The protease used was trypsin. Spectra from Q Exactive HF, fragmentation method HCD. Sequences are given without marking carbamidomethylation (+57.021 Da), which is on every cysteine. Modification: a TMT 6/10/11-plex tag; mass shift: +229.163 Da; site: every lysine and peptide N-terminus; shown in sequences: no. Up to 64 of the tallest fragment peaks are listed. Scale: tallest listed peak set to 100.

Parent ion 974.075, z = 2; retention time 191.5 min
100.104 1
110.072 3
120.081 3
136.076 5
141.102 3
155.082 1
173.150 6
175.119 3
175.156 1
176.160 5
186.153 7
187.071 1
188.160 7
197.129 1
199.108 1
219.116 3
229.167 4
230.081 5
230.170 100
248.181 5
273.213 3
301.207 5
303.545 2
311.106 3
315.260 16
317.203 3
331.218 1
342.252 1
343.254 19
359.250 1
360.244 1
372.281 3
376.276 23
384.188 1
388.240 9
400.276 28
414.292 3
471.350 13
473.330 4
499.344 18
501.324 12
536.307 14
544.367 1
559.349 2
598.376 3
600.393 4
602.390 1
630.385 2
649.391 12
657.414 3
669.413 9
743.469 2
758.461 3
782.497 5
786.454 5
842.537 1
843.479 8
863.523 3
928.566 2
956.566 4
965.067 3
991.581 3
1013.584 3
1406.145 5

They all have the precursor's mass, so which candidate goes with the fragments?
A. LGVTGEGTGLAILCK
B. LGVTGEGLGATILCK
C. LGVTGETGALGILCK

Choice B, LGVTGEGLGATILCK.

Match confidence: confident, 99%
Matched peaks:
187.071: int GE
230.170: tag ion
315.260: a(1)
343.254: b(1)
359.250: y(1)-17
372.281: a(2)
376.276: y(1)
400.276: b(2)
471.350: a(3)
499.344: b(3)
536.307: y(2)
600.393: b(4)
649.391: y(3)
657.414: b(5)
758.461: a(6)
786.454: b(6)
843.479: b(7)
863.523: y(5)
928.566: a(8)
956.566: b(8)
965.067: parent-18^2+
991.581: y(7)
1013.584: b(9)